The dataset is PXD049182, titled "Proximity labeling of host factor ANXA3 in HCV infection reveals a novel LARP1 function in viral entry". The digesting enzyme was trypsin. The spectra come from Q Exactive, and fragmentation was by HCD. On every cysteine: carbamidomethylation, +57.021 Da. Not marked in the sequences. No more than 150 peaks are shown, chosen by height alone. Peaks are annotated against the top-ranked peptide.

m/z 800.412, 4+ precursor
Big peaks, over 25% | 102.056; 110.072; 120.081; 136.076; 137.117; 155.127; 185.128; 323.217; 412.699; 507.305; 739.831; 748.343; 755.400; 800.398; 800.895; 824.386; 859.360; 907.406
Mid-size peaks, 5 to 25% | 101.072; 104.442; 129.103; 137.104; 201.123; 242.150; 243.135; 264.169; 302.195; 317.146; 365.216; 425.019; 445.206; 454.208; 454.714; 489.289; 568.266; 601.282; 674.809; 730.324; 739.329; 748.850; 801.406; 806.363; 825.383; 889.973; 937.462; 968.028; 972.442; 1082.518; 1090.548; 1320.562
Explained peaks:
507.31,y5
110.07,Imm-H
137.12,y1-H2O
323.22,y3
155.13,y1
907.41,b8
185.13,IA internal
102.06,Imm-E
755.40,y14(2+)
568.27,b10(2+)
454.21,b8(2+)
730.32,b14-H2O(2+)
968.03,y19(2+)
889.97,y17(2+)
806.36,b7
264.17,b2
739.33,b14(2+)
445.21,b8-H2O(2+)
454.71,b8(2+) iso1
489.29,y5-H2O
365.22,b3
Ranking:
1. R(+10)PTPNDDTLDEGVGLVHSNIATEHIPSPAK(+8) [very likely]
Mods: a heavy SILAC label on R1 and a heavy SILAC label on K30; Calculated mass: 3197.6072 Da; Share of listed intensity explained: 49%; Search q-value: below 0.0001; Protein match: Hydroxymethylglutaryl-CoA synthase, cytoplasmic (HMGCS1, Q01581); Residues: 469-498; Observed mass: 3197.619 Da